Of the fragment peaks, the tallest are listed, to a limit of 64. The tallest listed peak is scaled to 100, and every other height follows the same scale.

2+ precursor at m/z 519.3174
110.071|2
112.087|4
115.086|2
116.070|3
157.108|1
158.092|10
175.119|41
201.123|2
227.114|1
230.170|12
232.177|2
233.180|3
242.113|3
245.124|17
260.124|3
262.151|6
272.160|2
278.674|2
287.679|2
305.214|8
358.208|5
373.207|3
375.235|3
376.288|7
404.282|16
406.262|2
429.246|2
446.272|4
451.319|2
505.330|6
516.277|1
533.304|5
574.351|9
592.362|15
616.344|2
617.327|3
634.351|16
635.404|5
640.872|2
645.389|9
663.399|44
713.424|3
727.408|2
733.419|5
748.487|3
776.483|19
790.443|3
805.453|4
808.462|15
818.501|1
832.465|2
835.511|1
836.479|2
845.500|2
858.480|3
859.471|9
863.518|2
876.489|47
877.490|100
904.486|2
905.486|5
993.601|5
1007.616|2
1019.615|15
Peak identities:
| m/z | ion |
|---|---|
| 175.12 | y1 +R |
| 262.15 | y2 +S |
| 375.24 | y3 +L |
| 446.27 | y4 +A |
| 533.30 | y5 +S |
| 634.35 | y6 +T |
| 404.28 | b1 +(+304.21)-V |
| 505.33 | b2 +T |
| 592.36 | b3 +S |
| 663.40 | b4 +A |
| 776.48 | b5 +L |
| 863.52 | b6 +S |
| 157.11 | y1-H2O |
| 158.09 | y1-NH3 |
| 245.12 | y2-NH3 |
| 358.21 | y3-NH3 |
| 429.25 | y4-NH3 |
| 516.28 | y5-NH3 |
| 616.34 | y6-H2O |
| 617.33 | y6-NH3 |
| 574.35 | b3-H2O |
| 645.39 | b4-H2O |
| 845.50 | b6-H2O |
| 376.29 | a1 |
| 635.40 | a4 |
| 748.49 | a5 |
| 201.12 | internal-LS |
| 242.11 | internal-TSA-H2O |
| 260.12 | internal-TSA |
| 272.16 | internal-SAL |
| 373.21 | internal-TSAL |
| 112.09 | imm R-NH3 |
| 305.21 | tag ion |
Proposed peptides: {"(+304.21)-VTSALSR": 0.99}
Calculated monoisotopic mass: 1036.6201 Da; Matched intensity: 52%; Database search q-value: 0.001; Protein: Basal cell adhesion molecule (Bcam, Q9R069); Location: 505-511; Species: Mus musculus; Precursor neutral mass: 1036.620 Da; Residues whose order the peaks leave open: none

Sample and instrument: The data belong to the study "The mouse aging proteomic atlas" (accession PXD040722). Material from Mus musculus was analysed. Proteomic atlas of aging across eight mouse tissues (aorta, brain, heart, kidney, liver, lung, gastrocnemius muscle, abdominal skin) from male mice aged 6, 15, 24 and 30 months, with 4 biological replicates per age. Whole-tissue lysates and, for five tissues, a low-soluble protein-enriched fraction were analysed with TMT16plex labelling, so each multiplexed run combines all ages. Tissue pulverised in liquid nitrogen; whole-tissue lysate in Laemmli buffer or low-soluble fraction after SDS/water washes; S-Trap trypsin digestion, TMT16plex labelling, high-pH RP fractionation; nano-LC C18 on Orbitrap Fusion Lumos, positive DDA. The digest was prepared with trypsin. The mass spectrometer was Orbitrap Fusion Lumos.